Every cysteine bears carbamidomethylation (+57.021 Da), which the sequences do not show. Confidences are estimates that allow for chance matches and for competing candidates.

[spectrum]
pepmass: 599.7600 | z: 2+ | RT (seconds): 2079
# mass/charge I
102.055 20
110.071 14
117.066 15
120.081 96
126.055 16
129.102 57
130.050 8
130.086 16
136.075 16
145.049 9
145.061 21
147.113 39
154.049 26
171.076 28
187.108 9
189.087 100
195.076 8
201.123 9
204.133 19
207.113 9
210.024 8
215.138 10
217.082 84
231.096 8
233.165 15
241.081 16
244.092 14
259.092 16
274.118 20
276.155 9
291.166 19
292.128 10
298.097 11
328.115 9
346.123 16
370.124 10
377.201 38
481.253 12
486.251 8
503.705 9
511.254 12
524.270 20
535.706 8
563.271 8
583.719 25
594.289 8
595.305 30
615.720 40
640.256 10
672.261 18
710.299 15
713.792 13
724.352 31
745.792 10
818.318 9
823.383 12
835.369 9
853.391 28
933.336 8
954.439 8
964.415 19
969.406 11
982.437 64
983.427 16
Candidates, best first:
1. SEEEEAFTEK - 99%
Chemical formula: C50H75N11O23; Intensity explained: 55%; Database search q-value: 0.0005; Observed mass: 1197.505 Da; Peptide ends: one end was not made by the enzyme
Fragment assignments: 102.055 = immonium E; 120.081 = immonium F; 129.102 = y1-H2O; 130.086 = y1-NH3; 147.113 = y1; 189.087 = a2; 217.082 = b2; 231.096 = internal-TE; 241.081 = internal-EE-H2O; 259.092 = internal-EE; 276.155 = y2; 328.115 = b3-H2O; 346.123 = b3; 377.201 = y3; 524.270 = y4; 595.305 = y5; 724.352 = y6; 853.391 = y7; 964.415 = y8-H2O; 982.437 = y8

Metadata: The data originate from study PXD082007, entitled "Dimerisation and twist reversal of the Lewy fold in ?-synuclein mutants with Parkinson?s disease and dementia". Taxonomy: Homo sapiens. Sample details: material: brain; extract: sarkosyl-insoluble fraction; method: label-free LC-MS/MS, Q Exactive Plus. Protease for the digest: trypsin. The technique used to fragment the peptides was HCD.